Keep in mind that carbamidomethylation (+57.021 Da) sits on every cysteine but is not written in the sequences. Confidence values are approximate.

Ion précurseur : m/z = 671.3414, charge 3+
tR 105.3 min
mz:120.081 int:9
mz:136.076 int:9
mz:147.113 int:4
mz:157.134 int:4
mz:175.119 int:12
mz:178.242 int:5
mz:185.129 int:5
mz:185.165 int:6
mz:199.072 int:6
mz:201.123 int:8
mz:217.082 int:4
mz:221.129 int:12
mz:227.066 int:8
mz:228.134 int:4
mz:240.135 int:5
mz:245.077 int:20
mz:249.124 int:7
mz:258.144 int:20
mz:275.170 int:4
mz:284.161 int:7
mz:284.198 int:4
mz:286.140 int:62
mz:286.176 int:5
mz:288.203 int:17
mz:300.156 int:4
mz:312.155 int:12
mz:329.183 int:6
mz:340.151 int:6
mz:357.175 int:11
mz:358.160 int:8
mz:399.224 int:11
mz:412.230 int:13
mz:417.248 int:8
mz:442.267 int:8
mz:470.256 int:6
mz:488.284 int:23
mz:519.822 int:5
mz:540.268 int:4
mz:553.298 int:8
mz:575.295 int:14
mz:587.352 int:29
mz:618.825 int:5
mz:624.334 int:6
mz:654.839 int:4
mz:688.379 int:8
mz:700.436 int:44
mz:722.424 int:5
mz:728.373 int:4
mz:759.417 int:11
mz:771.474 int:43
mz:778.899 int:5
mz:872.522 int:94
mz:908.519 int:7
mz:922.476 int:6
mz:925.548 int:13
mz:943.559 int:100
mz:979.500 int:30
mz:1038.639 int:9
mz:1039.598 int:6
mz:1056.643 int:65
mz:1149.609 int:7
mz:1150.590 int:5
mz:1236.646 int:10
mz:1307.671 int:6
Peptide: EDIVTFASGIGYAIYHQK (confidence 0.99)
Modified residues: none; Formula: C93H138N22O28; Calculated monoisotopic mass: 2011.0051 Da; Intensity explained: 24%; Backbone bonds with an ion: 13 of 17; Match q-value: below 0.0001; Residues the ladder does not order: E1-D2, V4-F6, G9-I10
Marked peaks: 979.500 -> y8 | 245.077 -> b2 | 258.144 -> y2-NH3 | 575.295 -> y4 | 412.230 -> y3 | 759.417 -> y6 | 1236.646 -> y11 | 136.076 -> imm Y | 120.081 -> imm F | 227.066 -> b2-H2O | 688.379 -> y5 | 358.160 -> b3 | 1149.609 -> y10 | 340.151 -> b3-H2O | 922.476 -> y7 | 1307.671 -> y12 | 329.183 -> internal ASGI | 618.825 -> y11++ | 217.082 -> a2 | 147.113 -> y1 | 275.170 -> y2 | 228.134 -> internal GIG | 540.268 -> b5-H2O
Likely also present: DGILATALVAELR, 2+, precursor 671.39. Ions: 175.119 -> y1 | 286.140 -> b3 | 288.203 -> y2 | 399.224 -> b4 | 417.248 -> y3 | 488.284 -> y4 | 587.352 -> y5 | 700.436 -> y6 | 771.474 -> y7 | 872.522 -> y8 | 943.559 -> y9 | 1056.643 -> y10

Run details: Sampled organism(s): Moorella thermoacetica ATCC 39073. The proteins underwent trypsin digestion. For these measurements the instrument was Orbitrap Fusion Lumos and fragmentation was done by HCD.